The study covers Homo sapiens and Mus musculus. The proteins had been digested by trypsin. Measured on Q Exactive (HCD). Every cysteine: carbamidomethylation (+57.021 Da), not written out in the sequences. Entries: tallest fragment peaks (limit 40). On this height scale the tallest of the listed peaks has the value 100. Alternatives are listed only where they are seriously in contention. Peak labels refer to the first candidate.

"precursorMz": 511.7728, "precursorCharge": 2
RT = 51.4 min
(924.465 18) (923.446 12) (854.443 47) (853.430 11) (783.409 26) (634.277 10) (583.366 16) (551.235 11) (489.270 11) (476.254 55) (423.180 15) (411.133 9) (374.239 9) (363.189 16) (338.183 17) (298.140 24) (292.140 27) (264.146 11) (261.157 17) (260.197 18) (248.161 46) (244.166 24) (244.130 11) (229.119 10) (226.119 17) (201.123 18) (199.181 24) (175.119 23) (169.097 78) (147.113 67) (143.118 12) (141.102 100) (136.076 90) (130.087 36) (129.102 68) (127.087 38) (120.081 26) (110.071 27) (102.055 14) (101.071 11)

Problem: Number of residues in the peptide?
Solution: 9 residues in total.

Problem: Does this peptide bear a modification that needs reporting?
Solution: No, none to report.

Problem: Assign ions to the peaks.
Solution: 147.113 -> y(1) +K; 260.197 -> y(2) +L; 783.409 -> y(6); 854.443 -> y(7) +A; 476.254 -> y(8) 2+ +P; 169.097 -> b(2) +AP; 129.102 -> y(1)-H2O; 130.087 -> y(1)-NH3; 141.102 -> a(2); 411.133 -> int. SCY; 136.076 -> imm Y

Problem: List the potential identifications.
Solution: APASCYILK (99%)

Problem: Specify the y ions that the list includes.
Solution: y1, y2, y6, y7 and y8.

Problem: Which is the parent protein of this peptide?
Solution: Cytosolic phospholipase A2 gamma (PLA2G4C, Q9UP65, Homo sapiens), residues 449 to 457.

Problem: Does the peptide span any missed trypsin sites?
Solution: None were missed.